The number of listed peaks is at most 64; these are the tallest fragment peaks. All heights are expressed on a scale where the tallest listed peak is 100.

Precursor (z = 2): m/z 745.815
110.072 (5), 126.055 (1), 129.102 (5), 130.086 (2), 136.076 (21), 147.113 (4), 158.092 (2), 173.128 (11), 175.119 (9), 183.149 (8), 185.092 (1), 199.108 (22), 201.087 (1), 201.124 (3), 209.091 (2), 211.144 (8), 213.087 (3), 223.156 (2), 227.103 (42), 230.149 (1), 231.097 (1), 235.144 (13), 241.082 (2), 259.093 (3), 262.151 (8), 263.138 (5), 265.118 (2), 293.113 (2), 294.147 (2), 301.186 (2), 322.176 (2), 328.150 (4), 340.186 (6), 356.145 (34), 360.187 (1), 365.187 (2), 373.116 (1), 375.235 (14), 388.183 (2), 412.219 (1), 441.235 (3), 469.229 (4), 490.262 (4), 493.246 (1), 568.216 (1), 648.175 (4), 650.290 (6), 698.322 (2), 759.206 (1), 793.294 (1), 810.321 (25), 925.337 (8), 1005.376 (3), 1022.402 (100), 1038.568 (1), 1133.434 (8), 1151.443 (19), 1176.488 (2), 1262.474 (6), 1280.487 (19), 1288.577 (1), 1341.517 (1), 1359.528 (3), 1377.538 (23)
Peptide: IPEEPDC[+57.0215]C[+57.0215]DISR 99%
Share of listed intensity explained: 81%; Precursor neutral mass: 1489.615 Da
What each peak is: 158.092 [y1-NH3]; 173.128 [int. IS-CO]; 175.119 [y1]; 183.149 [a2]; 185.092 [int. PD-CO]; 199.108 [int. PE-CO]; 201.124 [int. IS]; 209.091 [int. PE-H2O]; 211.144 [b2]; 213.087 [int. PD]; 227.103 [int. PE]; 231.097 [int. EE-CO]; 241.082 [int. EE-H2O]; 259.093 [int. EE]; 262.151 [y2]; 322.176 [b3-H2O]; 340.186 [b3]; 356.145 [int. PEE]; 373.116 [int. PDC[+57.0215]]; 375.235 [y3]; 441.235 [a4]; 469.229 [b4]; 490.262 [y4]; 648.175 [int. PDC[+57.0215]C[+57.0215]D]; 650.290 [y5]; 793.294 [y6-NH3]; 810.321 [y6]; 1005.376 [y8-NH3]; 1022.402 [y8]; 1133.434 [y9-H2O]; 1151.443 [y9]; 1262.474 [y10-H2O]; 1280.487 [y10]; 1359.528 [y11-H2O]; 1377.538 [y11]

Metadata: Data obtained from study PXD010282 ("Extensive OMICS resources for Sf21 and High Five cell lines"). Species in the dataset: Spodoptera frugiperda and Trichoplusia ni. Digestion was done with trypsin. These are deconvoluted peaks, so an ion of higher charge, the precursor included, can appear at its 1+ m/z.